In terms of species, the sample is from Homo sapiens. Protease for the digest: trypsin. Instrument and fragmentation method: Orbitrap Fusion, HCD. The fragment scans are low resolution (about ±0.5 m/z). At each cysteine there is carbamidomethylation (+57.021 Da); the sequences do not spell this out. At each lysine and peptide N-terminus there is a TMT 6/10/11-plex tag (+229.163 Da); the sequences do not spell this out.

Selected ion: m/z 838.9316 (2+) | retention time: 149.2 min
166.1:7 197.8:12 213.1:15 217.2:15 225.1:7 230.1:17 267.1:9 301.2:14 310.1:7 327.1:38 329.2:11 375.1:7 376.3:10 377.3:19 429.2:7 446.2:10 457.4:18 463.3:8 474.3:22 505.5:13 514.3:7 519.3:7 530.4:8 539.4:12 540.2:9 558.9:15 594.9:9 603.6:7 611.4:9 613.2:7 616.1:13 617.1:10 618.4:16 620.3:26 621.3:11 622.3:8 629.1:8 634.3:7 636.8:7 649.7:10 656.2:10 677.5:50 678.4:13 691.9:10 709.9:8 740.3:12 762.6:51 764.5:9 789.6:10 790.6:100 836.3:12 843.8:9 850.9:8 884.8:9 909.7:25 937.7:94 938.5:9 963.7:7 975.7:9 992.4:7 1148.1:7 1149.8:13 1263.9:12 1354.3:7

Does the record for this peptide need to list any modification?
No, there is none to report.

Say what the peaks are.
b5: 790.6
b6: 937.7
a5: 762.6
b4: 677.5
b3: 620.3
a6: 909.7
b2: 457.4
a1: 301.2
b4 13C: 678.4
b8: 1149.8
b9: 1263.9
y6: 740.3
b1: 329.2
b3 13C: 621.3
a4: 649.7
y2: 267.1
b6 13C: 938.5
b3-NH3: 603.6
y1: 166.1

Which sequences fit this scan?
{"VQYGIFPDNFTF": "99%"}